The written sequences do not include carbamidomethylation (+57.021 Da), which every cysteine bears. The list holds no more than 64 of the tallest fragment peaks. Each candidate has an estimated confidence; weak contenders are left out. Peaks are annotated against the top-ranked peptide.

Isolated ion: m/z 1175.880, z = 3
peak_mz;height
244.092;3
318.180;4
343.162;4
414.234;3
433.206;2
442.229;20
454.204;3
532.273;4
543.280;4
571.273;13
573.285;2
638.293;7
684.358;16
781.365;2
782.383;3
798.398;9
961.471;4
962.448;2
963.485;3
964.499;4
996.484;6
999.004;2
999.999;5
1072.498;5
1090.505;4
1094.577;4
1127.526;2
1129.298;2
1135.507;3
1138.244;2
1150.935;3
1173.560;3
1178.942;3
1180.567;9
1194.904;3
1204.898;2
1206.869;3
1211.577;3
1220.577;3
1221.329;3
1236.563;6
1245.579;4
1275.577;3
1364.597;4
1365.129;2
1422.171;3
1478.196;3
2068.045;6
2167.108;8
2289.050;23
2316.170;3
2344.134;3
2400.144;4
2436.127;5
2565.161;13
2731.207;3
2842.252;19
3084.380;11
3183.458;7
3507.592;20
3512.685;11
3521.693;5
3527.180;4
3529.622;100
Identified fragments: b3 244.092, y3 318.180, b4 343.162, a5 414.234, y4 433.206, b5 442.229, y5 532.273, a6 543.280, b6 571.273, y12++ 638.293, b7 684.358, b8-NH3 781.365, b8 798.398, b9 961.471, b10-H2O 1072.498, b10 1090.505, y12 1275.577, y24++ 1364.597, y26++ 1478.196, y21 2289.050, y22 2436.127, y23 2565.161, y25 2842.252, y27 3084.380, y28 3183.458
ID: GADVVELNYEFPYLAHATMEPMNCVAAVDGNK (highly likely, 90%)
Chemical formula: C154H233N39O50S3
Calculated monoisotopic mass: 3524.6051 Da
Share of listed intensity explained: 42%
Cleavages seen: 13 of 31
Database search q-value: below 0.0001
From protein: Aerobic-type carbon monoxide dehydrogenase, large subunit CoxL (CCNA_00021, A0A0H3C4A2)
Protein's organism: Caulobacter vibrioides
Observed mass: 3524.618 Da
Residues the ladder does not order: G1-D3, P12-E20, P21-A27, G30-K32

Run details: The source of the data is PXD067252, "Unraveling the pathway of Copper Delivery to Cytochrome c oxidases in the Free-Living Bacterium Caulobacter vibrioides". Sample organism: Caulobacter vibrioides NA1000. Cleavage enzyme: trypsin. Acquisition instrument: timsTOF Pro.